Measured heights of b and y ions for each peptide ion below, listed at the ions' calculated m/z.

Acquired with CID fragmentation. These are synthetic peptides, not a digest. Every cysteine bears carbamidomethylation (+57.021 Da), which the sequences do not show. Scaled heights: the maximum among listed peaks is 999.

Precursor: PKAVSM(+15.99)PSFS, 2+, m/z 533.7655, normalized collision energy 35
226.155|90 "b_2"
253.118|180 "y_2"
297.192|290 "b_3"
315.668|50 "b_6^2"
340.150|30 "y_3"
364.194|30 "b_7^2"
396.261|300 "b_4"
407.710|110 "b_8^2"
437.203|769 "y_4"
481.244|999 "b_9^2"
483.293|120 "b_5"
485.239|20 "y_9^2"
584.238|110 "y_5"
630.328|709 "b_6"
671.271|190 "y_6"
727.381|90 "b_7"
770.339|20 "y_7"
814.413|290 "b_8"
841.376|140 "y_8"
961.481|130 "b_9"
969.471|20 "y_9"

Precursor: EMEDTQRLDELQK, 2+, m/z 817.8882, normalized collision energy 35
261.090|10 "b_2"
275.171|60 "y_2"
373.208|40 "y_6^2"
388.255|240 "y_3"
390.133|40 "b_3"
451.259|10 "y_7^2"
502.229|40 "b_8^2"
505.160|40 "b_4"
515.288|30 "y_8^2"
517.298|589 "y_4"
559.743|50 "b_9^2"
565.812|470 "y_9^2"
606.208|80 "b_5"
623.325|340 "y_10^2"
624.264|80 "b_10^2"
632.325|230 "y_5"
680.806|80 "b_11^2"
687.847|180 "y_11^2"
734.266|20 "b_6"
744.835|120 "b_12^2"
745.409|150 "y_6"
753.367|549 "y_12^2"
890.367|130 "b_7"
901.510|80 "y_7"
1003.451|150 "b_8"
1029.569|50 "y_8"
1118.478|999 "b_9"
1130.616|190 "y_9"
1245.643|70 "y_10"
1247.521|509 "b_10"
1360.605|509 "b_11"
1374.686|40 "y_11"
1488.663|440 "b_12"
1505.726|20 "y_12"

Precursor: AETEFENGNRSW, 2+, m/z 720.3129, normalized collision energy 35
205.097|52 "y_1"
292.129|558 "y_2"
302.135|104 "b_3"
431.177|143 "b_4"
448.230|298 "y_3"
505.228|65 "y_8^2"
562.273|195 "y_4"
569.749|39 "y_9^2"
574.752|208 "b_10^2"
578.246|195 "b_5"
618.268|480 "b_11^2"
619.295|739 "y_5"
620.273|999 "y_10^2"
684.794|65 "y_11^2"
707.288|234 "b_6"
733.338|843 "y_6"
821.331|143 "b_7"
862.380|700 "y_7"
878.353|65 "b_8"
992.396|195 "b_9"
1009.449|714 "y_8"
1138.491|169 "y_9"
1148.497|830 "b_10"
1235.529|389 "b_11"
1239.539|156 "y_10"

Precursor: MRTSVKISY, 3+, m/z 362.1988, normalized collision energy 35
182.081|410 "y_1"
195.102|20 "b_3^2"
238.618|100 "b_4^2"
255.650|20 "y_4^2"
269.113|90 "y_2"
288.149|210 "b_2"
305.184|80 "y_5^2"
348.700|40 "y_6^2"
382.197|40 "y_3"
389.197|30 "b_3"
399.224|100 "y_7^2"
408.742|190 "b_7^2"
452.258|999 "b_8^2"
476.229|160 "b_4"
477.274|370 "y_8^2"
510.292|739 "y_4"
575.297|140 "b_5"
609.361|100 "y_5"

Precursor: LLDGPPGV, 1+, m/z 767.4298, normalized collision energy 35
272.160|140 "y_3"
369.213|999 "y_4"
426.235|360 "y_5"
496.277|140 "b_5"
541.262|240 "y_6"
593.329|70 "b_6"
650.351|170 "b_7"
654.346|40 "y_7"

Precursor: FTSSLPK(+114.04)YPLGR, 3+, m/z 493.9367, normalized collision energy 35
175.119|10 "y_1"
221.642|330 "y_4^2"
232.140|60 "y_2"
249.123|210 "b_2"
303.174|110 "y_5^2"
345.224|70 "y_3"
423.187|20 "b_4"
424.243|100 "y_6^2"
438.235|40 "b_7^2"
442.277|919 "y_4"
472.769|789 "y_7^2"
519.766|120 "b_8^2"
529.311|110 "y_8^2"
536.271|160 "b_5"
572.827|80 "y_9^2"
605.341|320 "y_5"
616.343|999 "y_10^2"
633.324|10 "b_6"
666.867|130 "y_11^2"
875.462|40 "b_7"
944.531|30 "y_7"
1038.526|50 "b_8"

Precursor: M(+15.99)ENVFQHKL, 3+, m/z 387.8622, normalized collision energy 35
260.197|125 "y_2"
263.161|312 "y_4^2"
336.695|999 "y_5^2"
397.256|250 "y_3"
443.251|749 "y_7^2"
490.197|312 "b_4"
507.772|437 "y_8^2"
515.742|62 "b_8^2"
525.314|437 "y_4"

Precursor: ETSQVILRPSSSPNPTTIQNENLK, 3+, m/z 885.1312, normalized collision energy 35
374.240|20 "y_3"
446.188|10 "b_4"
503.282|10 "y_4"
545.257|60 "b_5"
579.312|320 "y_10^2"
617.325|90 "y_5"
643.341|30 "b_12^2"
658.341|50 "b_6"
684.859|490 "y_12^2"
691.867|20 "b_13^2"
728.376|509 "y_13^2"
745.384|180 "y_6"
748.889|90 "b_14^2"
771.425|80 "b_7"
771.892|70 "y_14^2"
797.415|40 "b_15^2"
847.939|60 "b_16^2"
858.468|160 "y_7"
863.934|999 "y_16^2"
898.463|40 "b_17^2"
927.526|509 "b_8"
941.984|450 "y_17^2"
955.005|70 "b_18^2"
959.516|150 "y_8"
998.527|480 "y_18^2"
1019.034|30 "b_19^2"
1055.069|719 "y_19^2"
1060.563|50 "y_9"
1076.056|20 "b_20^2"
1104.603|260 "y_20^2"
1111.611|30 "b_10"
1140.577|50 "b_21^2"
1157.616|839 "y_10"
1168.632|60 "y_21^2"
1197.598|10 "b_22^2"
1198.643|50 "b_11"
1212.148|130 "y_22^2"
1254.141|60 "b_23^2"
1271.659|30 "y_11"
1285.675|230 "b_12"
1368.712|70 "y_12"
1496.770|80 "b_14"
1726.861|10 "y_16"